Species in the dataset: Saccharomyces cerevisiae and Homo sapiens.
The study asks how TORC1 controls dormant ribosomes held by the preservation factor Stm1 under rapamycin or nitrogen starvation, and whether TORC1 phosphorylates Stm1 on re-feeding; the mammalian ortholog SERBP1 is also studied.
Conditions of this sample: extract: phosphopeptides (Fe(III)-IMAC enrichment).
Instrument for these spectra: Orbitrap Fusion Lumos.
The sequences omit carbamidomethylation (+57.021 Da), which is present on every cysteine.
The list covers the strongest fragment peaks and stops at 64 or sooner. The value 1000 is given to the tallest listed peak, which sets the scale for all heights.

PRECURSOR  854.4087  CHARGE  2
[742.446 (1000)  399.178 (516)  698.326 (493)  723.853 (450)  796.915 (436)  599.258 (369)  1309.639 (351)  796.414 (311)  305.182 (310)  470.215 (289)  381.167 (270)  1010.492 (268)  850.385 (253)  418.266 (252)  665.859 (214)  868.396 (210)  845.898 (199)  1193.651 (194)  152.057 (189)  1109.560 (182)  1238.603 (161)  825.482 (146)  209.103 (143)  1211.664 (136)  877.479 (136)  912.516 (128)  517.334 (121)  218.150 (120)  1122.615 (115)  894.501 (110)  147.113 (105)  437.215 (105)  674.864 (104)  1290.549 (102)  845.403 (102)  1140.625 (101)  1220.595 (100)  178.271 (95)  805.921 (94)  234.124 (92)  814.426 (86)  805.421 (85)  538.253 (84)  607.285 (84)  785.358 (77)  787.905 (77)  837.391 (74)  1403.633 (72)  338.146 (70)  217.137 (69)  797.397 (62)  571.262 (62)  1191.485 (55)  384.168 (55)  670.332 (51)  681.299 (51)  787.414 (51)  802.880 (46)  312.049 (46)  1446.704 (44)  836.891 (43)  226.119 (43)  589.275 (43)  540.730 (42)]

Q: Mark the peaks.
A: y1 (147.113), internal-HA (209.103), y2 (218.150), internal-PQ (226.119), a2 (234.124), y3 (305.182), internal-HAE (338.146), b3-H2O (381.167), b3 (399.178), y4 (418.266), internal-HAEV (437.215), b4 (470.215), y5 (517.334), a5 (571.262), b5 (599.258), a6 (670.332), y13-H3PO4(2+) (674.864), b6-NH3 (681.299), b6 (698.326), y13(2+) (723.853), y7 (742.446), b7 (785.358), prec-H3PO4(2+) (805.421), prec-H3PO4(2+) iso1 (805.921), y8-H3PO4 (825.482), prec-H2O(2+) (845.403), prec-NH3(2+) (845.898), b8-H3PO4 (868.396), y9-H3PO4 (912.516), y9 (1010.492), y10 (1109.560), y11-H3PO4 (1140.625), b10 (1191.485), y12-H3PO4 (1211.664), y11-H2O (1220.595), y11 (1238.603), b11 (1290.549), y12 (1309.639), b12 (1403.633), y13 (1446.704)

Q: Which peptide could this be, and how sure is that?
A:
1. NFHAEVST[Phospho]PQVLSAK, probability 0.98

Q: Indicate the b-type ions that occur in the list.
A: b3, b4, b5, b6, b7, b10, b11 and b12.

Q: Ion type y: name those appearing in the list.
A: y1, y2, y3, y4, y5, y7, y9, y10, y11, y12 and y13.

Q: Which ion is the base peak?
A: For m/z 742.446, the assignment is y7: the last 7 residues (PQVLSAK), charge 1+.

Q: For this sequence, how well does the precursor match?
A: Since the calculated m/z is 854.4087, the error works out to 0.0 ppm.